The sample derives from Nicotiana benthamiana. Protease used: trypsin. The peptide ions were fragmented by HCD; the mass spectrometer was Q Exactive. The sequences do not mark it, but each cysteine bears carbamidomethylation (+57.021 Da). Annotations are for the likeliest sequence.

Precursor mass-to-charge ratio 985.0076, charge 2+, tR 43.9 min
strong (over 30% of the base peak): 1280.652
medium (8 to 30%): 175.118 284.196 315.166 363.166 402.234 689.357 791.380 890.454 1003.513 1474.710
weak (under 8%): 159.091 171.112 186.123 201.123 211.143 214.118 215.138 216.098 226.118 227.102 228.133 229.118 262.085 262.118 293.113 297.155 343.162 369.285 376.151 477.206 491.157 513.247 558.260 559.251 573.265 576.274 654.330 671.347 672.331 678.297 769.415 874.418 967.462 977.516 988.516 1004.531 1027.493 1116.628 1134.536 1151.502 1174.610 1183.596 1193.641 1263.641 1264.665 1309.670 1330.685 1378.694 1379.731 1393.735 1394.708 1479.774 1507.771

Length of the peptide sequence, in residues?
A total of 17 residues.

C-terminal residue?
K, lysine.

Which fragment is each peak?
a2: 186.12
internal VE-CO: 201.12
internal IP: 211.14
b2: 214.12
internal NT: 216.10
internal NI: 228.13
internal VE: 229.12
internal FN: 262.12
b3-H2O: 297.16
b3: 315.17
internal NTF: 363.17
internal NTFN: 477.21
b5-H2O: 558.26
b5-NH3: 559.25
b5: 576.27
b6-H2O: 671.35
b6-NH3: 672.33
b6: 689.36
y6: 769.42
y8: 1027.49
y10: 1183.60
y11-NH3: 1263.64
y11: 1280.65
y12: 1393.74
y13: 1507.77

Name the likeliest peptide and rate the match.
VNTFNIPGVEENTFFLK - very strong, 99%